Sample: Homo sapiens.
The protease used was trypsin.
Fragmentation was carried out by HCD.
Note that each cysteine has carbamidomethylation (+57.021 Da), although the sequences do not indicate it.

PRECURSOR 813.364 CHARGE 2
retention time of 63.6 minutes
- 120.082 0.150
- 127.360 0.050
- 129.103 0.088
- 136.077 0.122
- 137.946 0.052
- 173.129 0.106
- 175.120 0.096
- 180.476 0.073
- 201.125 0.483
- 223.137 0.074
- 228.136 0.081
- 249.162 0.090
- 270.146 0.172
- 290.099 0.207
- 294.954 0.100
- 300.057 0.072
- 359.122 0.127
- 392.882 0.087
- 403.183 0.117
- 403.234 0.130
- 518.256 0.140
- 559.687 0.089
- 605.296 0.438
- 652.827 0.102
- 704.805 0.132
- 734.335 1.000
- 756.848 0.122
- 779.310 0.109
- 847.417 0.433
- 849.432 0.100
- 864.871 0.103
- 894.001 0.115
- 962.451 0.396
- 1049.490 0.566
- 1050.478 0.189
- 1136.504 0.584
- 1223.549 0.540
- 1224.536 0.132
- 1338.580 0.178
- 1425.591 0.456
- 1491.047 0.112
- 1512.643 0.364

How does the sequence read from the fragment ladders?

The 2+ precursor at m/z 813.364 corresponds to a neutral mass of 1624.713 Da.

The y series is read from the C-terminus and starts from water plus a proton (19.018):
y1 175.120: +156.102 = R
y3 403.234: +228.114 = a gap that could be D + L/I, or E + V
y4 518.256: +115.022 = D
y5 605.296: +87.040 = S
y6 734.335: +129.039 = E
y7 847.417: +113.082 = L/I
y8 962.451: +115.034 = D
y9 1049.490: +87.039 = S
y10 1136.504: +87.014 = S
y11 1223.549: +87.045 = S
y12 1338.580: +115.031 = D
y14 1512.643: +174.063 = maybe S + S
Interval from the last y ion to the full peptide (MH+): 113.08 = L/I

Start at 1.007 (a proton) and follow the b series from the N-terminus:
b2 201.125: +200.118 = a gap that could be L/I + S, or T + V
b4 403.183: +202.058 = a gap that could be A + M, or D + S
b? 779.310: +376.127 = an open gap

Given the precursor mass, the b ion at 201.125 and the y ion at 1512.643 break bonds that are 87.04 apart: S
Given the precursor mass, the b ion at 201.125 and the y ion at 1338.580 break bonds that are 87.02 apart: S

Result: LSSDSSSDLESD(228.114 Da)R, incomplete where a mass is shown. L = Leu or Ile.

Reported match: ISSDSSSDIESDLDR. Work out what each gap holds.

- LD: calculated 228.111, observed 228.114
Whole peptide: calculated 1624.706 Da, measured 1624.713.

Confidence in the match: 0.99
Peak labels: 175.120 -> y1; 403.234 -> y3; 518.256 -> y4; 605.296 -> y5; 734.335 -> y6; 847.417 -> y7; 962.451 -> y8; 1049.490 -> y9; 1136.504 -> y10; 1223.549 -> y11; 1338.580 -> y12; 1425.591 -> y13; 1512.643 -> y14; 201.125 -> b2; 403.183 -> b4; 779.310 -> b8; 704.805 -> y13-NH3++; 270.146 -> b3-H2O; 173.129 -> a2; 290.099 -> internal-SSD